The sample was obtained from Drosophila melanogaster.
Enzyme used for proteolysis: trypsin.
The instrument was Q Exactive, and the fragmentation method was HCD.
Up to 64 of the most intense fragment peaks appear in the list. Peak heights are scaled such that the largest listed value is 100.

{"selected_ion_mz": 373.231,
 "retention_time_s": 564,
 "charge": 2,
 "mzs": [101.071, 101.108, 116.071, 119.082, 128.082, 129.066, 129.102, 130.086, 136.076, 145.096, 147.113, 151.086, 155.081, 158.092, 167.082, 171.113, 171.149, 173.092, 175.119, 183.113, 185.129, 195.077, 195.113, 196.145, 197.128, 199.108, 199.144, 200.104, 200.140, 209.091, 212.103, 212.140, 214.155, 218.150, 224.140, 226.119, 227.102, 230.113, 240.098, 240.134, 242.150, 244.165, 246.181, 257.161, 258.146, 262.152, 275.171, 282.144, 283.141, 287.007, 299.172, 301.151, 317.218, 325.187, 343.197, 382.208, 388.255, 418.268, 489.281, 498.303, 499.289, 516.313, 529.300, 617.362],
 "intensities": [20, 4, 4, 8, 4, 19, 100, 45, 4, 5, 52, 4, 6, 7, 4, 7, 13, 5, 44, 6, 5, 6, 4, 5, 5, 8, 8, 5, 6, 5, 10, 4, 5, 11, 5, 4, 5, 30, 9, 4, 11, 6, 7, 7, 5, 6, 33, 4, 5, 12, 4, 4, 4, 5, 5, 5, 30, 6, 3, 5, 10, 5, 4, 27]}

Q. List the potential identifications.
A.
1. KTQLGAK (near certain, 99%)

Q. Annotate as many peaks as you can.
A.
m/z 129.102: y1-H2O
m/z 147.113: y1
m/z 130.086: y1-NH3
m/z 275.171: y3
m/z 388.255: y4
m/z 617.362: y6
m/z 101.071: Q immonium
m/z 218.150: y2
m/z 242.150: LGA internal
m/z 499.289: y5-NH3
m/z 257.161: y3-H2O
m/z 200.140: y2-H2O
m/z 516.313: y5
m/z 325.187: TQL-H2O internal
m/z 343.197: TQL internal
m/z 258.146: y3-NH3
m/z 101.108: a1
m/z 212.140: b2-H2O
m/z 299.172: QLG internal

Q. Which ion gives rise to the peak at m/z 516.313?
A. m/z 516.313 is due to y5, that is, the last 5 residues (QLGAK), charge 1+.

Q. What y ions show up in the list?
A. y1, y2, y3, y4, y5 and y6.

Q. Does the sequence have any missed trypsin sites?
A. 1 left uncut: after K1.